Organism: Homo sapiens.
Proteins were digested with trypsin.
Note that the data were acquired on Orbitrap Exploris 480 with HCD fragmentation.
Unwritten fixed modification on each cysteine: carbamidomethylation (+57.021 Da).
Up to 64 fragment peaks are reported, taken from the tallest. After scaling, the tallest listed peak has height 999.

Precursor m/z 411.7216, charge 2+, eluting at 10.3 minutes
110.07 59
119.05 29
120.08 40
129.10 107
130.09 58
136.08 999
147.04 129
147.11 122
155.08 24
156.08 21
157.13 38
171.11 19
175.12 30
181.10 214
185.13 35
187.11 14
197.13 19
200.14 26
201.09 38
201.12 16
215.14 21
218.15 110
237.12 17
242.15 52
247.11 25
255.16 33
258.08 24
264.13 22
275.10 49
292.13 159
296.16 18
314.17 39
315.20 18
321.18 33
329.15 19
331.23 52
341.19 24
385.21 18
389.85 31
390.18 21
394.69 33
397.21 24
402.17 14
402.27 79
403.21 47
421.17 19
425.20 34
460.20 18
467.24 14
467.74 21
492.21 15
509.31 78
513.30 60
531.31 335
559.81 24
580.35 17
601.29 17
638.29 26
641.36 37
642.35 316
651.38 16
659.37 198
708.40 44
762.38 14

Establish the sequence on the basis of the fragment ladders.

Converting the precursor at m/z 411.7216 (2+) to neutral mass gives 821.429 Da.

y ions: C-terminus first, starting mass water plus a proton (19.018):
y1 147.11: +128.09 = K
y2 218.15: +71.04 = A
y3 331.23: +113.08 = L/I
y4 402.27: +71.04 = A
y5 531.31: +129.04 = E
y6 659.37: +128.06 = Q
Delta (MH+ - last y): 163.07 = Y

b ions in order from the N-terminus, measured from a proton (1.007):
b2 292.13: +291.12 = possibly Q + Y (order not shown)
b3 421.17: +129.04 = E
b4 492.21: +71.04 = A
End of the b ladder to MH+ - H2O: 312.22 = tentatively R + R

matched_peptide = YQEALAK; calculated_mass = 821.428 Da. Note that the steps do not separate L from I.

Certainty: 0.99
Peak annotations:
* 129.10 = y1-H2O
* 130.09 = y1-NH3
* 136.08 = imm(Y)
* 147.11 = y1
* 157.13 = int. AL-CO
* 185.13 = int. AL
* 200.14 = y2-H2O
* 201.09 = int. EA
* 201.12 = y2-NH3
* 218.15 = y2
* 264.13 = a2
* 275.10 = b2-NH3
* 292.13 = b2
* 296.16 = int. EAL-H2O
* 314.17 = int. EAL
* 321.18 = y6-H2O^2
* 329.15 = int. QEA
* 331.23 = y3
* 385.21 = int. EALA
* 402.27 = y4
* 403.21 = precursor-NH3^2
* 421.17 = b3
* 492.21 = b4
* 513.30 = y5-H2O
* 531.31 = y5
* 641.36 = y6-H2O
* 642.35 = y6-NH3
* 659.37 = y6
Probable second peptide in the scan: LGAAPPPAK [z=2] - b2 171.11, b3 242.15, y3 315.20, y5 509.31, y6 580.35, y7 651.38, y8 708.40